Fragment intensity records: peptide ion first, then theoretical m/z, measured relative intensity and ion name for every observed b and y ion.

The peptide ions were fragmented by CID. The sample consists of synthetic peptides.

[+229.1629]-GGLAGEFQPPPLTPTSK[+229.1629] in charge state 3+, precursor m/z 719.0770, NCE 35
(331.21; 1) (y4²⁺)
(376.28; 6) (y1)
(457.30; 2) (b3)
(463.31; 2) (y2)
(486.80; 1) (y7²⁺)
(528.33; 3) (b4)
(535.33; 3) (y8²⁺)
(564.36; 3) (y3)
(583.85; 100) (y9²⁺)
(585.36; 18) (b5)
(647.88; 4) (y10²⁺)
(661.41; 17) (y4)
(762.46; 4) (y5)
(785.94; 1) (y12²⁺)
(814.45; 1) (y13²⁺)
(849.97; 2) (y14²⁺)
(861.47; 4) (b7)
(875.54; 1) (y6)
(906.51; 7) (y15²⁺)
(935.02; 1) (y16²⁺)
(972.59; 3) (y7)
(989.53; 44) (b8)
(1069.65; 4) (y8)
(1166.70; 4) (y9)
(1280.68; 2) (b11)

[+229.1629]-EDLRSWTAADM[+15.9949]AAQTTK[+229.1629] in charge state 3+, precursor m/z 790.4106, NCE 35
(359.21; 3) (b1)
(376.28; 8) (y1)
(474.24; 28) (b2)
(477.32; 8) (y2)
(578.37; 14) (y3)
(594.81; 3) (b8²⁺)
(630.33; 3) (b9²⁺)
(687.85; 100) (b10²⁺)
(706.43; 14) (y4)
(743.42; 3) (b4)
(761.36; 8) (b11²⁺)
(770.39; 11) (y12²⁺)
(777.47; 11) (y5)
(832.40; 11) (b13²⁺)
(848.50; 6) (y6)
(896.43; 11) (b14²⁺)
(946.95; 6) (b15²⁺)
(948.50; 39) (y15²⁺)
(995.54; 17) (y7)
(997.48; 6) (b16²⁺)

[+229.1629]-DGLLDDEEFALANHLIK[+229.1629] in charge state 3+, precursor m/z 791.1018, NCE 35
(245.18; 1) (y2²⁺)
(345.20; 8) (b1)
(370.26; 13) (y4²⁺)
(376.28; 55) (y1)
(402.22; 4) (b2)
(427.28; 7) (y5²⁺)
(462.80; 4) (y6²⁺)
(489.36; 100) (y2)
(515.30; 13) (b3)
(519.34; 10) (y7²⁺)
(554.86; 5) (y8²⁺)
(602.44; 73) (y3)
(628.39; 28) (b4)
(692.91; 5) (y10²⁺)
(739.50; 36) (y4)
(743.41; 32) (b5)
(757.43; 13) (y11²⁺)
(814.95; 14) (y12²⁺)
(853.55; 40) (y5)
(858.44; 28) (b6)
(872.46; 11) (y13²⁺)
(885.43; 69) (b14²⁺)
(924.58; 34) (y6)
(929.00; 8) (y14²⁺)
(941.97; 55) (b15²⁺)
(985.54; 2) (y15²⁺)
(987.48; 16) (b7)
(998.51; 33) (b16²⁺)
(1014.05; 11) (y16²⁺)
(1037.67; 10) (y7)
(1108.70; 21) (y8)
(1116.53; 61) (b8)
(1255.77; 2) (y9)
(1263.59; 12) (b9)
(1334.63; 24) (b10)
(1447.72; 11) (b11)
(1518.75; 10) (b12)
(1632.80; 13) (b13)

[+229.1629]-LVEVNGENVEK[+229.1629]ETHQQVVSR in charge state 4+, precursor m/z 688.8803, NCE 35
(230.65; 24) (y4²⁺)
(262.15; 7) (y2)
(285.16; 2) (y7³⁺)
(343.25; 13) (b1)
(358.71; 4) (y6²⁺)
(361.22; 11) (y3)
(361.86; 2) (y9³⁺)
(427.24; 28) (y7²⁺)
(442.32; 20) (b2)
(460.29; 22) (y4)
(477.76; 37) (y8²⁺)
(480.94; 13) (y10³⁺)
(523.96; 11) (y11³⁺)
(571.37; 72) (b3)
(588.35; 54) (y5)
(594.99; 61) (y13³⁺)
(638.01; 28) (y14³⁺)
(670.43; 85) (b4)
(679.71; 43) (b14³⁺)
(695.03; 7) (y16³⁺)
(716.40; 85) (y6)
(720.91; 43) (y10²⁺)
(722.39; 37) (b15³⁺)
(728.05; 24) (y17³⁺)
(765.08; 50) (b16³⁺)
(784.48; 35) (b5)
(785.43; 100) (y11²⁺)
(798.10; 41) (b17³⁺)
(804.09; 24) (y19³⁺)
(831.12; 13) (b18³⁺)
(834.97; 37) (y12²⁺)
(835.48; 54) (b11²⁺)
(841.50; 30) (b6)
(853.46; 43) (y7)
(860.13; 43) (b19³⁺)
(891.99; 65) (y13²⁺)
(900.00; 63) (b12²⁺)
(950.53; 50) (b13²⁺)
(954.51; 52) (y8)
(956.51; 17) (y14²⁺)
(970.54; 22) (b7)
(985.02; 22) (y15²⁺)
(1019.05; 22) (b14²⁺)
(1042.04; 7) (y16²⁺)
(1083.55; 7) (y9)
(1084.58; 15) (b8)
(1091.57; 4) (y17²⁺)
(1147.11; 4) (b16²⁺)
(1156.10; 4) (y18²⁺)
(1183.65; 2) (b9)
(1196.65; 2) (b17²⁺)
(1312.69; 2) (b10)

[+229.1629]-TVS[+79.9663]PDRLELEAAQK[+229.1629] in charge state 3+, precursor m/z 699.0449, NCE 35
(331.22; 2) (b1)
(376.28; 38) (y1)
(388.23; 1) (y5²⁺)
(430.29; 4) (b2)
(444.77; 1) (y6²⁺)
(483.24; 10) (b6²⁺)
(504.33; 42) (y2)
(509.29; 3) (y7²⁺)
(539.78; 7) (b7²⁺)
(565.83; 5) (y8²⁺)
(575.37; 30) (y3)
(597.28; 4) (b3)
(604.30; 40) (b8²⁺)
(643.89; 31) (y9²⁺)
(646.41; 27) (y4)
(660.84; 82) (b9²⁺)
(725.36; 47) (b10²⁺)
(749.92; 100) (y11²⁺)
(760.88; 86) (b11²⁺)
(775.45; 16) (y5)
(796.40; 66) (b12²⁺)
(809.36; 9) (b5)
(833.42; 2) (y12²⁺)
(860.43; 45) (b13²⁺)
(882.96; 2) (y13²⁺)
(888.54; 20) (y6)
(965.47; 5) (b6)
(1017.58; 5) (y7)
(1078.55; 1) (b7)
(1130.66; 4) (y8)
(1207.59; 1) (b8)

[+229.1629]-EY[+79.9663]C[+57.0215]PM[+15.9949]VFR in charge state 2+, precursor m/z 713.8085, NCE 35
(322.19; 12) (y2)
(359.21; 5) (b1)
(421.26; 19) (y3)
(602.24; 6) (b2)
(665.34; 100) (y5)
(762.27; 11) (b3)
(825.37; 3) (y6)
(859.33; 3) (b4)
(1006.36; 15) (b5)
(1068.40; 5) (y7)
(1105.43; 15) (b6)
(1252.50; 14) (b7)

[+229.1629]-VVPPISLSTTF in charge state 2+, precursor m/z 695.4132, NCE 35
(428.31; 88) (b2)
(455.21; 25) (y4)
(568.30; 25) (y5)
(655.33; 62) (y6)
(735.50; 75) (b5)
(822.53; 25) (b6)
(935.61; 50) (b7)
(962.52; 100) (y9)
(1022.64; 25) (b8)
(1123.69; 25) (b9)

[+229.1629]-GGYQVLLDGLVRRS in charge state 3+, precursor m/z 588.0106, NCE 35
(262.15; 2) (y2)
(344.21; 100) (b2)
(401.73; 4) (y7²⁺)
(458.27; 2) (y8²⁺)
(507.28; 5) (b3)
(514.81; 2) (y9²⁺)
(517.32; 2) (y4)
(564.35; 3) (y10²⁺)
(635.34; 14) (b4)
(687.43; 5) (y6)
(734.40; 19) (b5)
(738.42; 1) (y13²⁺)
(750.94; 4) (b12²⁺)
(802.45; 18) (y7)
(847.49; 9) (b6)
(960.57; 2) (b7)
(1075.60; 40) (b8)

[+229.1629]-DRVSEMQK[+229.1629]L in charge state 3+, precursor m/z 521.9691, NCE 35
(251.15; 15) (b2²⁺)
(300.69; 9) (b3²⁺)
(309.21; 6) (y3²⁺)
(344.20; 15) (b4²⁺)
(345.20; 36) (b1)
(374.73; 3) (y4²⁺)
(408.72; 52) (b5²⁺)
(439.25; 9) (y5²⁺)
(474.24; 21) (b6²⁺)
(482.77; 18) (y6²⁺)
(489.36; 100) (y2)
(501.30; 91) (b2)
(532.30; 6) (y7²⁺)
(538.27; 18) (b7²⁺)
(600.37; 36) (b3)
(610.36; 33) (y8²⁺)
(617.42; 58) (y3)
(687.40; 9) (b4)
(716.90; 6) (b8²⁺)
(748.46; 42) (y4)
(816.44; 9) (b5)
(877.50; 9) (y5)
(947.48; 3) (b6)
(964.53; 3) (y6)
(1063.60; 6) (y7)
(1075.54; 6) (b7)

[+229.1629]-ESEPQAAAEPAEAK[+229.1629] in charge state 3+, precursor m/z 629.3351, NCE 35
(359.21; 7) (b1)
(372.73; 85) (y5²⁺)
(376.28; 46) (y1)
(437.25; 12) (y6²⁺)
(446.24; 3) (b2)
(447.31; 25) (y2)
(472.77; 14) (y7²⁺)
(508.28; 25) (y8²⁺)
(543.80; 8) (y9²⁺)
(575.29; 12) (b3)
(576.36; 22) (y3)
(607.83; 100) (y10²⁺)
(647.39; 8) (y4)
(656.36; 9) (y11²⁺)
(672.34; 3) (b4)
(720.88; 7) (y12²⁺)
(744.45; 93) (y5)
(764.40; 16) (y13²⁺)
(800.40; 5) (b5)
(871.44; 7) (b6)
(873.49; 13) (y6)
(942.47; 16) (b7)
(944.53; 5) (y7)
(1013.51; 16) (b8)
(1015.56; 2) (y8)
(1142.55; 47) (b9)

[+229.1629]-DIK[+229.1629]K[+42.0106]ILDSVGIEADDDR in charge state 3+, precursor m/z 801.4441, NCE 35
(290.15; 10) (y2)
(345.20; 4) (b1)
(405.17; 6) (y3)
(408.27; 2) (b3²⁺)
(458.28; 1) (b2)
(493.33; 17) (b4²⁺)
(549.87; 23) (b5²⁺)
(591.24; 7) (y5)
(606.41; 17) (b6²⁺)
(663.92; 100) (b7²⁺)
(707.44; 24) (b8²⁺)
(720.28; 6) (y6)
(756.97; 16) (b9²⁺)
(785.48; 19) (b10²⁺)
(815.54; 1) (b3)
(833.36; 4) (y7)
(842.03; 13) (b11²⁺)
(890.39; 21) (y8)
(906.55; 17) (b12²⁺)
(942.07; 3) (b13²⁺)
(973.03; 2) (y15²⁺)
(985.64; 2) (b4)
(989.45; 5) (y9)
(999.58; 18) (b14²⁺)
(1029.57; 8) (y16²⁺)
(1057.09; 36) (b15²⁺)
(1076.49; 26) (y10)
(1098.73; 2) (b5)
(1114.61; 18) (b16²⁺)
(1191.51; 6) (y11)
(1211.81; 2) (b6)
(1304.60; 6) (y12)
(1326.84; 3) (b7)
(1417.68; 2) (y13)

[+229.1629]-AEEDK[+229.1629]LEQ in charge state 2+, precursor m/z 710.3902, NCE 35
(301.21; 8) (b1)
(373.73; 1) (y4²⁺)
(430.25; 22) (b2)
(431.25; 3) (y5²⁺)
(495.77; 2) (y6²⁺)
(516.29; 22) (b5²⁺)
(559.29; 22) (b3)
(560.29; 3) (y7²⁺)
(572.83; 43) (b6²⁺)
(637.36; 100) (b7²⁺)
(674.32; 85) (b4)
(746.46; 61) (y4)
(861.49; 11) (y5)
(990.53; 13) (y6)
(1031.58; 1) (b5)
(1119.57; 11) (y7)
(1144.66; 2) (b6)
(1273.70; 2) (b7)

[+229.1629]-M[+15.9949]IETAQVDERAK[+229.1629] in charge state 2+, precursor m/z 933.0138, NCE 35
(603.41; 10) (y3)
(732.46; 100) (y4)
(1133.57; 40) (b8)
(1246.70; 10) (y9)

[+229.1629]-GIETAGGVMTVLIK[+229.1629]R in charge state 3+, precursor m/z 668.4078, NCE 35
(323.23; 3) (y3²⁺)
(400.28; 9) (b2)
(429.31; 9) (y5²⁺)
(479.83; 11) (y6²⁺)
(529.32; 34) (b3)
(532.38; 14) (y2)
(545.35; 23) (y7²⁺)
(630.37; 23) (b4)
(645.46; 20) (y3)
(651.91; 9) (y10²⁺)
(687.43; 23) (y11²⁺)
(701.40; 20) (b5)
(737.95; 89) (y12²⁺)
(758.54; 43) (y4)
(802.47; 11) (y13²⁺)
(815.45; 60) (b7)
(857.61; 14) (y5)
(859.02; 14) (y14²⁺)
(914.51; 100) (b8)
(958.66; 20) (y6)
(1045.55; 9) (b9)
(1089.70; 17) (y7)
(1146.60; 9) (b10)
(1245.79; 6) (y9)
(1302.81; 9) (y10)
(1471.84; 3) (b13)